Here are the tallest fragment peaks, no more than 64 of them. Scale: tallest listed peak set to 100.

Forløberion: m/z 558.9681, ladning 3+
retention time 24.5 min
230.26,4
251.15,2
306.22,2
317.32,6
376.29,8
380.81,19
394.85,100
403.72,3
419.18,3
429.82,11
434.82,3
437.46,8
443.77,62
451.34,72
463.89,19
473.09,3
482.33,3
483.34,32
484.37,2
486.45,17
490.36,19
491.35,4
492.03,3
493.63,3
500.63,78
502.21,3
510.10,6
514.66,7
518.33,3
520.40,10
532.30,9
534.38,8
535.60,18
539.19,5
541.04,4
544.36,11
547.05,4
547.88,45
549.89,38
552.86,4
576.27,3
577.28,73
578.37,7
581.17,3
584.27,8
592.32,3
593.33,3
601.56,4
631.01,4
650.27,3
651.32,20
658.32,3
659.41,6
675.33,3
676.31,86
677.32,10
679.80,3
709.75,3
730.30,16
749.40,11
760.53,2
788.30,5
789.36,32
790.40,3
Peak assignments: 317.32 is b(1), 376.29 is y(1), 394.85 is b(6)-H3PO4 2+, 443.77 is b(6) 2+, 451.34 is b(7)-H3PO4 2+, 463.89 is y(6) 2+, 483.34 is b(3)-H3PO4, 484.37 is b(3)-H3PO4 M+1, 490.36 is y(2), 491.35 is y(2) M+1, 500.63 is b(7) 2+ or b(8)-H3PO4 2+, 544.36 is b(9)-H3PO4 2+, 547.88 is y(8) 2+, 549.89 is b(8) 2+, 577.28 is y(3), 578.37 is y(3) M+1, 581.17 is b(3), 601.56 is b(10)-H3PO4 2+, 651.32 is b(5)-H3PO4, 676.31 is y(4), 677.32 is y(4) M+1, 749.40 is b(5), 788.30 is b(6)-H3PO4, 789.36 is y(5), 790.40 is y(5) M+1
Proposed sequence: [+229.1629]-SPS[+79.9663]PAHIVSNK[+229.1629]
Conf.: 0.90
Runners-up: [+229.1629]-S[+79.9663]PSPAHIVSNK[+229.1629] [0.10]
The site of the modification is ambiguous.
PTMs: a TMT 6/10/11-plex tag on the N-terminus, phosphorylation on S3 and a TMT 6/10/11-plex tag on K11; Molecular formula: C65[13C]8H122N17[15N]2O23P; Precursor mass error: -4.9 ppm; Share of listed intensity explained: 77%; Bond coverage: 8 of 10; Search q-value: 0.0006; Protein: Transcription factor 7-like 2 (TCF7L2, Q9NQB0); Protein's organism: Homo sapiens; Order taken from the database: P2-S3, P4-A5

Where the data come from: Organism of origin: Homo sapiens. enzyme=trypsin. Setup: Orbitrap Fusion Lumos, CID. MS2 resolution: low (0.5 m/z tolerance).